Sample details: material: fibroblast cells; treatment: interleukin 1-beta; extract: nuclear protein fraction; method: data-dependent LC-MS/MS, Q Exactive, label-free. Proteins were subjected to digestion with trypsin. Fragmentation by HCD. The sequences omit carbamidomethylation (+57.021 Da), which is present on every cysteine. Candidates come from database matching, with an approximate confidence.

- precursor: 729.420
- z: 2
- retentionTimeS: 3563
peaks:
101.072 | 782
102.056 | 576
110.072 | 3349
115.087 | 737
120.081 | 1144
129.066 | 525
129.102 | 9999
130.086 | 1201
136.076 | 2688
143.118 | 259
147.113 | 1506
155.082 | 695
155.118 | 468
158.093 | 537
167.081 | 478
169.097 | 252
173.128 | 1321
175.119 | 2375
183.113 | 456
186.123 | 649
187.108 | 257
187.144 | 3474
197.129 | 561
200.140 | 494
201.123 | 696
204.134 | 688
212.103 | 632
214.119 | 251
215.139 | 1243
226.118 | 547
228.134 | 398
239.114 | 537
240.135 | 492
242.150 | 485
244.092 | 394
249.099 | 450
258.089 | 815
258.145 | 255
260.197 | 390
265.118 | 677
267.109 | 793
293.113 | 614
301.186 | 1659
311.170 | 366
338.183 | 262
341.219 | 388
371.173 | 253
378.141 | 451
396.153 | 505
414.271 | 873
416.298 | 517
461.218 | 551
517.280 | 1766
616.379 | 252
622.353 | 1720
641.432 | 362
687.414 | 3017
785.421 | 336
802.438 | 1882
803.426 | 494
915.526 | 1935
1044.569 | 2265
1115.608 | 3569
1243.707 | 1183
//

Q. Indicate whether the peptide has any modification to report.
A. Nope.

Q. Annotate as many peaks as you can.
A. y1 at 175.12, y3 at 416.30, y5 at 616.38, y6 at 687.41, y7 at 802.44, y8 at 915.53, y9 at 1044.57, y10 at 1115.61, y11 at 1243.71, y11^2+ at 622.35, b2 at 215.14, b4 at 414.27, y1-NH3 at 158.09, y7-NH3 at 785.42, b2-H2O at 197.13, a2 at 187.14, Imm-E at 102.06

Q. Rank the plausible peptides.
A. TIKAELDAAEKLR [99%]

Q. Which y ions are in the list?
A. y1, y3, y5, y6, y7, y8, y9, y10 and y11.